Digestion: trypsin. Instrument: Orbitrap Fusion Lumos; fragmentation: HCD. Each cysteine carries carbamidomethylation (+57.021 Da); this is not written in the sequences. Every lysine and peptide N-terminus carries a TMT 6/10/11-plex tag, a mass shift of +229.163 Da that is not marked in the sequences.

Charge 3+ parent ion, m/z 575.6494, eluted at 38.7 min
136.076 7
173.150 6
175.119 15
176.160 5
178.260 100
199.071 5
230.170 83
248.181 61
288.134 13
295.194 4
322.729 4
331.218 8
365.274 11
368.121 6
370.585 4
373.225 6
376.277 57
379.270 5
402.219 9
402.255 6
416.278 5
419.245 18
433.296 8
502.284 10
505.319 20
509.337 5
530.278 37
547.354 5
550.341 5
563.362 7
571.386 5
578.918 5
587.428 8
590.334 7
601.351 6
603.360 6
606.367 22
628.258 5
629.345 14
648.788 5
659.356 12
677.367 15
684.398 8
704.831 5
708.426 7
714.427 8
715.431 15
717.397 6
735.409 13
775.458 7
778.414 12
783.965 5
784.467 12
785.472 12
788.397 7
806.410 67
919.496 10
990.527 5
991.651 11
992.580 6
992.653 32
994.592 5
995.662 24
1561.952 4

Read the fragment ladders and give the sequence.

With a charge of 3+, the precursor at m/z 575.6494 amounts to 1723.926 Da as a neutral molecule.

y ions in order from the C-terminus, measured from water plus a proton (19.018):
y1 376.277: +357.259 = K(+229.16)
y2 505.319: +129.042 = E
y3 606.367: +101.048 = T
y4 735.409: +129.042 = E
From the last y ion to the intact peptide (MH+): 989.52 = a stretch that the mass alone does not identify

b series | from N-terminus | start H+ (1.007):
b1 331.218: +330.211 = T with the terminal +229.16
b2 402.255: +71.037 = A
b4 590.334: +188.079 = maybe G + M, or S + T; order not shown
b5 677.367: +87.033 = S
b6 806.410: +129.043 = E
b7 919.496: +113.086 = L/I
b8 990.527: +71.031 = A

Combined: TA<188.079>SELAETEK. These steps give only the mass of each gap. Mass does not tell L from I, so L stands for either.

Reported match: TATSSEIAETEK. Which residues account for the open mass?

TS weighs 188.080, for the gap of 188.079.
Total: 1723.925 Da calculated, 1723.926 Da from the precursor.

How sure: 0.99
Annotated peaks: 230.17 = tag ion | 331.22 = b(1)+ | 376.28 = y(1)+ | 402.26 = b(2)+ | 505.32 = y(2)+ | 590.33 = b(4)+ | 606.37 = y(3)+ | 659.36 = b(5)-H2O+ | 677.37 = b(5)+ | 717.40 = y(4)-H2O+ | 735.41 = y(4)+ | 778.41 = a(6)+ | 788.40 = b(6)-H2O+ | 806.41 = b(6)+ | 919.50 = b(7)+ | 990.53 = b(8)+